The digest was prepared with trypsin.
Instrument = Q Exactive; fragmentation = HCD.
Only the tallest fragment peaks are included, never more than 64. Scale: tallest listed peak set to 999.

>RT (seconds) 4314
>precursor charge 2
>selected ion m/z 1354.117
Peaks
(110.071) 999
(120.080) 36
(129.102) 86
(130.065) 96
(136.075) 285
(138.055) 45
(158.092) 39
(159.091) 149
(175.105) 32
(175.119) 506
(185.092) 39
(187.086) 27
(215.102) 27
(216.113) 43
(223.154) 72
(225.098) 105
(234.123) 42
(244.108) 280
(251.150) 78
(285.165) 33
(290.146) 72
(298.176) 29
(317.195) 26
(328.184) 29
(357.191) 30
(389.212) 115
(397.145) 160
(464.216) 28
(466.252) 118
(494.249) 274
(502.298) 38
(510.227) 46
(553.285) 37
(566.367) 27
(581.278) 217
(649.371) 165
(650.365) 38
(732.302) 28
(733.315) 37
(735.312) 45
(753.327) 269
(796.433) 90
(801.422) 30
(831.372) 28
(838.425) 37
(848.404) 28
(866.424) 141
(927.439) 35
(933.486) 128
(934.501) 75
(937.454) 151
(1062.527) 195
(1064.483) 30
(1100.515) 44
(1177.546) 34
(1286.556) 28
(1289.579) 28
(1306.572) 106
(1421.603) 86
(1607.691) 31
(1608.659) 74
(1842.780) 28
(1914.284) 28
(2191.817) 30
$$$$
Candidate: GWLHSGDIAYWDEDEHFFIVDR 0.50 / GWLHSGDLAYWDEDEHFFIVDR 0.50
The I/L forms fit the peaks equally well.
Annotated peaks (top candidate):
110.071: immonium H
120.080: immonium F
136.075: immonium Y
158.092: y1-NH3
159.091: immonium W
175.119: y1
215.102: int VD
216.113: a2
223.154: int LH-CO
225.098: int HS
244.108: b2
251.150: int LH
290.146: y2
328.184: int IVD
357.191: b3
389.212: y3
397.145: int HSGD
466.252: a4
494.249: b4
502.298: y4
553.285: a5
581.278: b5
649.371: y5
735.312: b7-H2O
753.327: b7
796.433: y6
848.404: b8-H2O
866.424: b8
933.486: y7
937.454: b9
1062.527: y8
1100.515: b10
1177.546: y9
1289.579: y10-NH3
1607.691: y12